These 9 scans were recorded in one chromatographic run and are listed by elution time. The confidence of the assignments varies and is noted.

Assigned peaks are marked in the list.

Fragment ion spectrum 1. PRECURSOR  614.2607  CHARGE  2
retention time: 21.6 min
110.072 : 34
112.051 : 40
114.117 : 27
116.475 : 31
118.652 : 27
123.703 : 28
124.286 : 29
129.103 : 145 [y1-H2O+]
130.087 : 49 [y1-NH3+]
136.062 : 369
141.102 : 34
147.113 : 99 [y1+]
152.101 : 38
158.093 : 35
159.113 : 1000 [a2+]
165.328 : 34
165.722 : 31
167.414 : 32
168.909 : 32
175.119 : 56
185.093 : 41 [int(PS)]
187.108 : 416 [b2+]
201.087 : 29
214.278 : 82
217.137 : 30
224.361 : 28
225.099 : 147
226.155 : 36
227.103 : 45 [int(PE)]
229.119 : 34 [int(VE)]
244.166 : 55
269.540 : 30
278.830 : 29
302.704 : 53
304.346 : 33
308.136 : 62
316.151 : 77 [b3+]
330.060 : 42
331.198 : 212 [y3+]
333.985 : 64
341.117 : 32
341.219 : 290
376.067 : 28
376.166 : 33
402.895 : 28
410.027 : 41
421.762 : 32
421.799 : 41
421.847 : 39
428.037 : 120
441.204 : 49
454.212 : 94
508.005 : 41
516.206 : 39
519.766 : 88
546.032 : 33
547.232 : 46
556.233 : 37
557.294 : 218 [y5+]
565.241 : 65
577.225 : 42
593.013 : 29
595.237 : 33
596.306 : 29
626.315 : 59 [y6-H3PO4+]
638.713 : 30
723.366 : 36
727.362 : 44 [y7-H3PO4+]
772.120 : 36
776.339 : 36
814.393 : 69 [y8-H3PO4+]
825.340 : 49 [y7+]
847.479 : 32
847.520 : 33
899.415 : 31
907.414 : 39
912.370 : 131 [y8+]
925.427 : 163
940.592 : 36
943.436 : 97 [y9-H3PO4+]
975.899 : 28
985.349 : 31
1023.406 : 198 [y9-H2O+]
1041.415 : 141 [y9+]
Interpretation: SVESTS[+79.9663]PEPSK
Posterior probability: 95%
PTMs: phosphorylation on S6; Order not fixed by the main ion series: S1-V2, T5-S6, P7-E8, P9-S10

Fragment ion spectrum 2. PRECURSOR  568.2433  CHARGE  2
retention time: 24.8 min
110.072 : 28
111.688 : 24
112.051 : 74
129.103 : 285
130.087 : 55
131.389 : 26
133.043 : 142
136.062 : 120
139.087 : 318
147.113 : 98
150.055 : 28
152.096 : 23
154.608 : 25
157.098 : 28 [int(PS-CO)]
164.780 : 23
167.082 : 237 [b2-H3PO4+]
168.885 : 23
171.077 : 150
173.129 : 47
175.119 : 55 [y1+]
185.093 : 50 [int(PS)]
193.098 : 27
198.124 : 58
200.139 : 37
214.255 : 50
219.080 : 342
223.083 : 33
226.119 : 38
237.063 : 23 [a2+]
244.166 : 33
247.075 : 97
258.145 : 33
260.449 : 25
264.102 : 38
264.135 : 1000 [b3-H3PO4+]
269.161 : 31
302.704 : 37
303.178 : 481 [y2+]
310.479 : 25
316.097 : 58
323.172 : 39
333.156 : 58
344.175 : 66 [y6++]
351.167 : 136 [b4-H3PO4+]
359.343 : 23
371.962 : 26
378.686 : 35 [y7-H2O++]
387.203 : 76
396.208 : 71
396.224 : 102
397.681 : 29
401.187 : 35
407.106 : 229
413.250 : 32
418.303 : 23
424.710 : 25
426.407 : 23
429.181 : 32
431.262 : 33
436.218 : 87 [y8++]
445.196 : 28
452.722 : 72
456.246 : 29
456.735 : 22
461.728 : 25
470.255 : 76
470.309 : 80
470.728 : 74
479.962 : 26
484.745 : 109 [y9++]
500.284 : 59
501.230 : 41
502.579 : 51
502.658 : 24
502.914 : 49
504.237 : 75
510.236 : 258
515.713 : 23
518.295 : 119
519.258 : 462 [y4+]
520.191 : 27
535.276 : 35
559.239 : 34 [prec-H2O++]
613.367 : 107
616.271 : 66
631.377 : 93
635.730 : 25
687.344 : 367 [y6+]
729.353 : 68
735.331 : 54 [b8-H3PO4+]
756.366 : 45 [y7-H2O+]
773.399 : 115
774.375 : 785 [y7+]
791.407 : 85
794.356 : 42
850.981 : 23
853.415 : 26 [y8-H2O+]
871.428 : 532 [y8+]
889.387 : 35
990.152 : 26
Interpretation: S[+79.9663]PPSPATDQR
Posterior probability: 99%
PTMs: phosphorylation on S1; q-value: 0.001; Order not fixed by the main ion series: P5-A6, T7-D8

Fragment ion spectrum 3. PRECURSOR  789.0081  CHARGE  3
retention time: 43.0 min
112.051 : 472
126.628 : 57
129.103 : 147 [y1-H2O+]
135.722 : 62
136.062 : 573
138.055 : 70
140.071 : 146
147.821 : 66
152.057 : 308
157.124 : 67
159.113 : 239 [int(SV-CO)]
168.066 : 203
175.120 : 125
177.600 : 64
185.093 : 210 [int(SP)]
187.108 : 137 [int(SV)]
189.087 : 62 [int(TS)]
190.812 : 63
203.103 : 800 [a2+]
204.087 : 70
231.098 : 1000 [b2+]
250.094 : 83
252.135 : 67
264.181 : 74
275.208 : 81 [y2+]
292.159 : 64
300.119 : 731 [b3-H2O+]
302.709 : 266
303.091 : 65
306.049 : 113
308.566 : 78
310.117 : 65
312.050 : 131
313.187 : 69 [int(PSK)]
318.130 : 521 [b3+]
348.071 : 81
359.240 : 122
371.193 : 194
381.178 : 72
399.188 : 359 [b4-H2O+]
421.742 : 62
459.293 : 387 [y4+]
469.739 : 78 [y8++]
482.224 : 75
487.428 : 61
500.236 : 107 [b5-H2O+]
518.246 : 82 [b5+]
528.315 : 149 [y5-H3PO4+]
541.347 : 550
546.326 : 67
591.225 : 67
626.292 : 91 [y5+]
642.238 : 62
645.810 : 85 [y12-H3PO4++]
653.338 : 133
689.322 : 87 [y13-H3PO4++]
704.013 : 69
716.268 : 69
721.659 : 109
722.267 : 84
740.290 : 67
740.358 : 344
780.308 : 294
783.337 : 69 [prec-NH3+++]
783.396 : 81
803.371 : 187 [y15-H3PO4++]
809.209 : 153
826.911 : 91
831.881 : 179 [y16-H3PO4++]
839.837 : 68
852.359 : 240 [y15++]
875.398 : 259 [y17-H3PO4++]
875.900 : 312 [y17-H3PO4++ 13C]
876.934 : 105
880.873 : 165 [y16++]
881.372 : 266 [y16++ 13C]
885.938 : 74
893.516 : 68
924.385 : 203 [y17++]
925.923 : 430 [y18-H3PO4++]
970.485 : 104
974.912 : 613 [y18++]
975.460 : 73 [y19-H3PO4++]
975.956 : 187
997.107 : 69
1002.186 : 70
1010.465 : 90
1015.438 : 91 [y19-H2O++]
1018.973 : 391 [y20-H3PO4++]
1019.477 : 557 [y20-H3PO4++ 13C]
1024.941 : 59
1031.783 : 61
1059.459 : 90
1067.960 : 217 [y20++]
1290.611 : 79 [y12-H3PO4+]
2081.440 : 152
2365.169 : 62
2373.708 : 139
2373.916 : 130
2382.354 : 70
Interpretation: TESVTSGPMSPEGS[+79.9663]PSKS[+79.9663]PSKK
Posterior probability: 90%
Lower-ranked matches: TESVTSGPMSPEGS[+79.9663]PS[+79.9663]KSPSKK (5%)
PTMs: phosphorylation on S14 and phosphorylation on S18; Order not fixed by the main ion series: T1-E2, P8-S14, P15-K17, P19-S20

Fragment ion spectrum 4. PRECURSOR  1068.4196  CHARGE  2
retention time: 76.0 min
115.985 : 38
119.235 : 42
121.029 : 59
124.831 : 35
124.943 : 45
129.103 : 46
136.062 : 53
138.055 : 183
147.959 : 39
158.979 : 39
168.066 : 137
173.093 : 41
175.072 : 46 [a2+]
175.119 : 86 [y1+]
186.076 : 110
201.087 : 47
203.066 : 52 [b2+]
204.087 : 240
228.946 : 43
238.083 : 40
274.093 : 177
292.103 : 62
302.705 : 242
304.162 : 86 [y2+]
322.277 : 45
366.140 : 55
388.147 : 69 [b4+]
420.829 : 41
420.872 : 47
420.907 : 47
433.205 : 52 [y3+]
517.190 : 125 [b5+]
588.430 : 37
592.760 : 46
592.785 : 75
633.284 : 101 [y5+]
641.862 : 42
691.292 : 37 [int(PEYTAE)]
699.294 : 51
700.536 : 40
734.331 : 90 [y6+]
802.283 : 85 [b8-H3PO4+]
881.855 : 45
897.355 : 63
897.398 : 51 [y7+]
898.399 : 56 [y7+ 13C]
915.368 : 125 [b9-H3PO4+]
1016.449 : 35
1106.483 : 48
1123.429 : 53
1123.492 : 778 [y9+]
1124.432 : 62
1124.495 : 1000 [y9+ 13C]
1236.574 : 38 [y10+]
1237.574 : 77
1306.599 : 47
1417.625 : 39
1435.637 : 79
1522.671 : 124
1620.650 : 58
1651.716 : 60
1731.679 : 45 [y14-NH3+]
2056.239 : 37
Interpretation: DSGQESES[+79.9663]IPEYTAEEER
Posterior probability: 60%
Lower-ranked matches: DSGQES[+79.9663]ESIPEYTAEEER (40%)

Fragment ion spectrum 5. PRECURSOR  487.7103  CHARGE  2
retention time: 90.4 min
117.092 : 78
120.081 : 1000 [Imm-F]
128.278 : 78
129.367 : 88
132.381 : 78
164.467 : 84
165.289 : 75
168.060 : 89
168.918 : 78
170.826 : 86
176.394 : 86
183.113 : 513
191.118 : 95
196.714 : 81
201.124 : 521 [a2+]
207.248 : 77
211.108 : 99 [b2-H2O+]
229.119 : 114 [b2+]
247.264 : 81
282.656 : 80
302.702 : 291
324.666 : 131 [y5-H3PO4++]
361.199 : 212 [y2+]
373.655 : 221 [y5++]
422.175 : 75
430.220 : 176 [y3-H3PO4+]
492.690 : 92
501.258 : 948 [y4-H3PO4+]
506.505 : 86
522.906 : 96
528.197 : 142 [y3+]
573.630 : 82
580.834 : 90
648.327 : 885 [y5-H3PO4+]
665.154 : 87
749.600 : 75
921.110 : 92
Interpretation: EVFAS[+79.9663]WR
Posterior probability: 98%
PTMs: phosphorylation on S5; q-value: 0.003; Order not fixed by the main ion series: E1-V2, F3-A4, W6-R7

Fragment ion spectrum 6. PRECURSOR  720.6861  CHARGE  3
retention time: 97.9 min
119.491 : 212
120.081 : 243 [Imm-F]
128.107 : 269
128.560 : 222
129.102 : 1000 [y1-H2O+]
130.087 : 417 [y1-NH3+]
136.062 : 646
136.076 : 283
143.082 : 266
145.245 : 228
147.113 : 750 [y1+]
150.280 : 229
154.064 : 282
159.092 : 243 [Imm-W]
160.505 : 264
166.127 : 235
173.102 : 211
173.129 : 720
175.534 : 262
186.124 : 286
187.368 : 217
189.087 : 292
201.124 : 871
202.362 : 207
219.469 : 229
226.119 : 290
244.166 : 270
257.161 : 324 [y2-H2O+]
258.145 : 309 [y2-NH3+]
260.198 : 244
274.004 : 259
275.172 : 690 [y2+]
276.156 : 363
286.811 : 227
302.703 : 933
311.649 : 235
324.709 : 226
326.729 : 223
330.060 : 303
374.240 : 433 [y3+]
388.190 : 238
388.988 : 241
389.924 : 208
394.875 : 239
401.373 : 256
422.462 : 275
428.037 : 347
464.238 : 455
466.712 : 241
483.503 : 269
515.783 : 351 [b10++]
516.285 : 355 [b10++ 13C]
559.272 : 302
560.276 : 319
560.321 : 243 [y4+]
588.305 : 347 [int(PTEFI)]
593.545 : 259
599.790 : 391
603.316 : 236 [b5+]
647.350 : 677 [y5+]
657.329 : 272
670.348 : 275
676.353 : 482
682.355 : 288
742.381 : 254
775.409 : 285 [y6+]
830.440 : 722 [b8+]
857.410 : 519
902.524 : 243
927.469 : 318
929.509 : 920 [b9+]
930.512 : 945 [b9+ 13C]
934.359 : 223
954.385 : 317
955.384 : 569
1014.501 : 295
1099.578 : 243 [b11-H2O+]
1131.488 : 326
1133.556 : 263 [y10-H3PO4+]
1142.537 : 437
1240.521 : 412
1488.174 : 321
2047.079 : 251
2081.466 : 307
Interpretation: KPTEFIGGVTSTS[+79.9663]QSWVQK
Posterior probability: 50%
Lower-ranked matches: KPTEFIGGVTS[+79.9663]TSQSWVQK (25%); KPTEFIGGVTST[+79.9663]SQSWVQK (15%)

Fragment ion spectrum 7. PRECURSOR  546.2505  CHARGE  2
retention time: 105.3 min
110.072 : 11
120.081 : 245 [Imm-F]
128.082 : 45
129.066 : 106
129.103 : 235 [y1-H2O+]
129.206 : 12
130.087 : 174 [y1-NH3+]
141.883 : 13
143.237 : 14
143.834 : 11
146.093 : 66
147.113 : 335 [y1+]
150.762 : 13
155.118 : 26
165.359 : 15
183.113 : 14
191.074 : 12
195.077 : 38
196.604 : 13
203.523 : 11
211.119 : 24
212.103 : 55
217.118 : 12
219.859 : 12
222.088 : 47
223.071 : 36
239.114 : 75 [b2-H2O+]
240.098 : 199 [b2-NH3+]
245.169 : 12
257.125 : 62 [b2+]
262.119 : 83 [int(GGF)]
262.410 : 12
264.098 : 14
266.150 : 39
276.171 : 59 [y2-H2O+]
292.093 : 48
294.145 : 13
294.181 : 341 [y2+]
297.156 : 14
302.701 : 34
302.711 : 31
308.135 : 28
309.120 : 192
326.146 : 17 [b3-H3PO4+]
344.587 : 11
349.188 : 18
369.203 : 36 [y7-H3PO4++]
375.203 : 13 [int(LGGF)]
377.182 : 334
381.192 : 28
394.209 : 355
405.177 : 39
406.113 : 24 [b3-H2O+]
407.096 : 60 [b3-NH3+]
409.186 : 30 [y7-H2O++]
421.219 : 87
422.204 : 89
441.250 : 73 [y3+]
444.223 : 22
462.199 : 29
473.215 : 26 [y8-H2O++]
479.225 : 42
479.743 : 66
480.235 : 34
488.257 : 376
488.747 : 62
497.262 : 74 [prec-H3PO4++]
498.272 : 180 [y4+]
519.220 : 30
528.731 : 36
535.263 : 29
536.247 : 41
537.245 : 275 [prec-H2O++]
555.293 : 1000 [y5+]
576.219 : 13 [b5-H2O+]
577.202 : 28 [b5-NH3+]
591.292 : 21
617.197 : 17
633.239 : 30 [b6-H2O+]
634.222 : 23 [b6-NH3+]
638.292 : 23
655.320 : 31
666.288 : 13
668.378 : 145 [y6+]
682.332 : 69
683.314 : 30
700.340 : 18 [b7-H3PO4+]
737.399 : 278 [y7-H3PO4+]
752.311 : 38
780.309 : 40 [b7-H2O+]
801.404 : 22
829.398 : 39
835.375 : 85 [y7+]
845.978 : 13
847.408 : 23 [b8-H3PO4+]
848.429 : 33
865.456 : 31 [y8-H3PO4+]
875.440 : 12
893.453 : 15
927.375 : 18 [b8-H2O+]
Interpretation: QQS[+79.9663]LGGFFK
Posterior probability: 99%
PTMs: phosphorylation on S3; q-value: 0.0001; Order not fixed by the main ion series: none

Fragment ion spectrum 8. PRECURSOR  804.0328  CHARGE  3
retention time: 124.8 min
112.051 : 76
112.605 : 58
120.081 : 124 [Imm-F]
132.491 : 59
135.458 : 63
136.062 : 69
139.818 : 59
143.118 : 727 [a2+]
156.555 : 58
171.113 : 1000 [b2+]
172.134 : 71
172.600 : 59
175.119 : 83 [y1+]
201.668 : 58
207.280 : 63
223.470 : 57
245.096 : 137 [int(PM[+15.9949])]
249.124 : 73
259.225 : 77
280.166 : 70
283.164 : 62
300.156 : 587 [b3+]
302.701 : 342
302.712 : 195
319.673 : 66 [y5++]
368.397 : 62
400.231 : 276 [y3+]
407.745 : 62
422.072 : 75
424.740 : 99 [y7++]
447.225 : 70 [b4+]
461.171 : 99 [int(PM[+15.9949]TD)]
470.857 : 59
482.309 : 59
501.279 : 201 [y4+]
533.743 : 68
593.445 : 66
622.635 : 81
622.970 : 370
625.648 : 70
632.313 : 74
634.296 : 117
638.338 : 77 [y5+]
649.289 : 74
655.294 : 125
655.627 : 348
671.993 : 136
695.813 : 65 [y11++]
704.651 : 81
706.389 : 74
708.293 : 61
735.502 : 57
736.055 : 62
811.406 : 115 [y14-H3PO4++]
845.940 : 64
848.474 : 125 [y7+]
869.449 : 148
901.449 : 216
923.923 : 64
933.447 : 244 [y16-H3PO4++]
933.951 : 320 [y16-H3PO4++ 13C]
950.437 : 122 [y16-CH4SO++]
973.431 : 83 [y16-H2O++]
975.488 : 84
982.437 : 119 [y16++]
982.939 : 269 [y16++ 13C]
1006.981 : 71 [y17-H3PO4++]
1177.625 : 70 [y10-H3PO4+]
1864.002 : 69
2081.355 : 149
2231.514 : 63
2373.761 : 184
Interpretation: GLEFPM[+15.9949]TDLDM[+15.9949]LS[+79.9663]PIHTPQR
Posterior probability: 99%
PTMs: oxidation on M6, oxidation on M11 and phosphorylation on S13; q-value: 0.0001; Order not fixed by the main ion series: G1-L2, P5-L9, D10-S13, P14-I15, P18-Q19

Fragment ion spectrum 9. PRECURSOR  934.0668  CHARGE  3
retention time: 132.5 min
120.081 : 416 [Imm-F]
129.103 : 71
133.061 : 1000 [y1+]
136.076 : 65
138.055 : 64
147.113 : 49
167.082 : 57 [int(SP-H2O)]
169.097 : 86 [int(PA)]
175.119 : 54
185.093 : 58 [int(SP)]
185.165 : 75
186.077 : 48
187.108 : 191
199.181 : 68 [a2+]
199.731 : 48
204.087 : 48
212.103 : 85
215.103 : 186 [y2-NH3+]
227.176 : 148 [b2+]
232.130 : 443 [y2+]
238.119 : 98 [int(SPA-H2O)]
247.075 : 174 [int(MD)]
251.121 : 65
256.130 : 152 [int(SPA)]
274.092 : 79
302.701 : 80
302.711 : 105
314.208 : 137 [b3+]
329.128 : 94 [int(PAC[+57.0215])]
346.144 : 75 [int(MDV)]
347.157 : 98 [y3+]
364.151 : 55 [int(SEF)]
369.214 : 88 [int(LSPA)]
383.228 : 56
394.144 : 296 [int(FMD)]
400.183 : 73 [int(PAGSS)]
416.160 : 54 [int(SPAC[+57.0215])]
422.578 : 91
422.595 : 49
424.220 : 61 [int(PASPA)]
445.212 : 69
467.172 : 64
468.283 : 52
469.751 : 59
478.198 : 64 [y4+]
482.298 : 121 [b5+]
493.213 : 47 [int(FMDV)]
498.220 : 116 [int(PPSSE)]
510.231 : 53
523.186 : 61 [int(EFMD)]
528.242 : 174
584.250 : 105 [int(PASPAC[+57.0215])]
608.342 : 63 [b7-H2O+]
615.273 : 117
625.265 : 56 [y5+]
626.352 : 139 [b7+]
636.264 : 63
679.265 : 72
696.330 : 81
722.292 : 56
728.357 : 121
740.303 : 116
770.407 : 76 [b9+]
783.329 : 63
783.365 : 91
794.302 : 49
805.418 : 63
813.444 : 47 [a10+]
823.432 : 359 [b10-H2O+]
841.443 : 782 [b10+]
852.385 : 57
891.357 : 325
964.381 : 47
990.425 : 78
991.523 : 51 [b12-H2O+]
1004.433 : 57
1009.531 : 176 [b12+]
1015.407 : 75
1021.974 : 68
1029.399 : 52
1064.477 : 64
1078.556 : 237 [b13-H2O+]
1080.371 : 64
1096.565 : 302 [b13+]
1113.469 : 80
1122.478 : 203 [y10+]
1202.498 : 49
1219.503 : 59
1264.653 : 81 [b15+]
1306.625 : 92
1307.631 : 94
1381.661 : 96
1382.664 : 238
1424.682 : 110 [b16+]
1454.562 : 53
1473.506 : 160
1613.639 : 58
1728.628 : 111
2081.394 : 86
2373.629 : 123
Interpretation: LLSPAGSSGAPASPAC[+57.0215]SS[+79.9663]PPSSEFMDVN
Posterior probability: 85%
Lower-ranked matches: LLSPAGSSGAPASPAC[+57.0215]S[+79.9663]SPPSSEFMDVN (10%)
PTMs: carbamidomethylation on C16 and phosphorylation on S18; Order not fixed by the main ion series: P4-A5, G6-S7, S8-G9, P11-A12, P14-A15, S17-S18, P19-E23

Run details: Taxon: Homo sapiens. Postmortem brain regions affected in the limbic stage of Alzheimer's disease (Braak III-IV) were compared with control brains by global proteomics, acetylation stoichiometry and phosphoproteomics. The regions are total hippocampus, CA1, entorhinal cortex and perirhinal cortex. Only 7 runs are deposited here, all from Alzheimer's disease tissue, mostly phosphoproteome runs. Recorded for this sample: material: brain tissue, hippocampal formation; clinical group: Alzheimer's disease (Braak stage III-IV); extract: Fe(III)-IMAC phosphopeptide enrichment. Proteolysis was carried out with trypsin. Fragment spectra were generated by HCD and measured on Q Exactive HF.